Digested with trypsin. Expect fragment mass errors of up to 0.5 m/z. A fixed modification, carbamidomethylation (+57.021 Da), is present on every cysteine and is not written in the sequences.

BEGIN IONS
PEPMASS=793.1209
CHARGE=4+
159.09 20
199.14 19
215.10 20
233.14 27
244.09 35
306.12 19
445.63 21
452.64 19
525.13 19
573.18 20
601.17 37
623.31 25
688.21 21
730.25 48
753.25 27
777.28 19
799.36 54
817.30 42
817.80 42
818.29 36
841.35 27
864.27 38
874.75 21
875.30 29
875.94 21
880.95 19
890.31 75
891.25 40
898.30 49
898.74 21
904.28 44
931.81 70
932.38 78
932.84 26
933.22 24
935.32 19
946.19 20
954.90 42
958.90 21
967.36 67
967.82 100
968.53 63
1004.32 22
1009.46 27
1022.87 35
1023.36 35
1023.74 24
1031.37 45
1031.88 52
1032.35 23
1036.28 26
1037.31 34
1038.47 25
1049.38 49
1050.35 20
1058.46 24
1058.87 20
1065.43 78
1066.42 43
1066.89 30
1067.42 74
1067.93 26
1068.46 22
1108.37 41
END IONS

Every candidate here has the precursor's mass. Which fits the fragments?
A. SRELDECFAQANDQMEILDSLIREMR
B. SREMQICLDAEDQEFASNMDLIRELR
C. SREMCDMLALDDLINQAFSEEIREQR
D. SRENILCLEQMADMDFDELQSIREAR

A, namely SRELDECFAQANDQMEILDSLIREMR. Matched b and y fragment ions: 21 for A, 4 for B, 4 for C and 7 for D.

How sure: very strong
Peak annotations: 244.09 = b2+, 306.12 = y2+, 445.63 = b7++, 452.64 = y7++, 573.18 = y4-H2O+ or a5+, 601.17 = b5+, 623.31 = y10++, 688.21 = y17+++ or y11++, 730.25 = b6+, 817.80 = y13++, 875.30 = y14++, 890.31 = b7+, 891.25 = b7+ iso1, 898.30 = b15++, 904.28 = y7+, 932.38 = y15++, 967.82 = y16++, 1031.88 = y17++, 1037.31 = b8+, 1038.47 = b8+ iso1, 1066.89 = y18++ or b18-H2O++, 1108.37 = b9+